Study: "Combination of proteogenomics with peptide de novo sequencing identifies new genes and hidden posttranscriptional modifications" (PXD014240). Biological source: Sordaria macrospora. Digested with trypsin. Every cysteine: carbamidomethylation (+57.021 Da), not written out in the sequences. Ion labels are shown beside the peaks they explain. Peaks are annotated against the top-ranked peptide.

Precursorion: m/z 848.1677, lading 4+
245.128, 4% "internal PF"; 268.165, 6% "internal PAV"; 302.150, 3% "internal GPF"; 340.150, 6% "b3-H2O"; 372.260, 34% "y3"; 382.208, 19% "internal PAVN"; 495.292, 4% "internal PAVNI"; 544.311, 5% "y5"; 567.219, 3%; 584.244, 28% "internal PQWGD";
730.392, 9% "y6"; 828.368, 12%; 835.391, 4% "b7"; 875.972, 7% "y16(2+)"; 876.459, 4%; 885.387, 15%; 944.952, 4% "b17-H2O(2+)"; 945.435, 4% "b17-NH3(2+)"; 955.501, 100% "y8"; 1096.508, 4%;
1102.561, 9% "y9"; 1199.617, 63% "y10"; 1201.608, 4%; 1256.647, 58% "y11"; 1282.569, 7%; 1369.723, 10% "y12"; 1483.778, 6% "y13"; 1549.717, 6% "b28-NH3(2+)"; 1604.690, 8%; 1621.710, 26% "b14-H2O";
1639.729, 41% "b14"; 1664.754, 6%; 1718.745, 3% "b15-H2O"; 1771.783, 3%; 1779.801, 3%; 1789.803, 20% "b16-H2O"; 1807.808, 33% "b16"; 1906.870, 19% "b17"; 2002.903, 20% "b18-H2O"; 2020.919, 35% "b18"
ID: ELDPDHKPDFTNTEPAVNIGPFPQWGDPKK
Est. probability: 0.90
Runners-up: nothing close
Mods: none
Calculated mass: 3388.6364 Da
From protein: GTP cyclohydrolase II (SMACR_07018, A0A8S8ZCW7)
Observed mass: 3388.642 Da